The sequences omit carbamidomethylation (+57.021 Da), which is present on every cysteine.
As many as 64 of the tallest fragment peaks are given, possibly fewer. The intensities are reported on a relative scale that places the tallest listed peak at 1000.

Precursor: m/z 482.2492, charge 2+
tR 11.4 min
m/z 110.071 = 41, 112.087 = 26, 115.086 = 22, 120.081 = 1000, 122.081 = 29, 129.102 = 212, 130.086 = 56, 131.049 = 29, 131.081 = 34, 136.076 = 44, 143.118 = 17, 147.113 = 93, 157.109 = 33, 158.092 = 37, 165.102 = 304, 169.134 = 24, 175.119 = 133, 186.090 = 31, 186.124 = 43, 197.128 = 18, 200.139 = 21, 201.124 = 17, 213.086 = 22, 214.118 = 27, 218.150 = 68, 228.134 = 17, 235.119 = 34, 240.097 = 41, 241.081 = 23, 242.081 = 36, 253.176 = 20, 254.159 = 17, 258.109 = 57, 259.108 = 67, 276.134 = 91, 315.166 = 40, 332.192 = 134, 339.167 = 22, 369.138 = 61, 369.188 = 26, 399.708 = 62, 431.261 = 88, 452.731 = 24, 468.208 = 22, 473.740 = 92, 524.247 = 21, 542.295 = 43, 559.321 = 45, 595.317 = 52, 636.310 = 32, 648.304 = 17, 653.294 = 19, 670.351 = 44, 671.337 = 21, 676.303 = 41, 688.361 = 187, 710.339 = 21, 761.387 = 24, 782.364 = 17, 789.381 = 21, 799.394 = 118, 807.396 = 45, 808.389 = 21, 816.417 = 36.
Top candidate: no confident match

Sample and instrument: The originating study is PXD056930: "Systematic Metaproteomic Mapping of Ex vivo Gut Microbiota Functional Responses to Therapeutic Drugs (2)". Sample details: organism: human gut metagenome; material: feces (ex vivo cultured gut microbiota). Peptides were produced with trypsin as the protease. Instrument: Orbitrap Exploris 480 (fragmentation by HCD).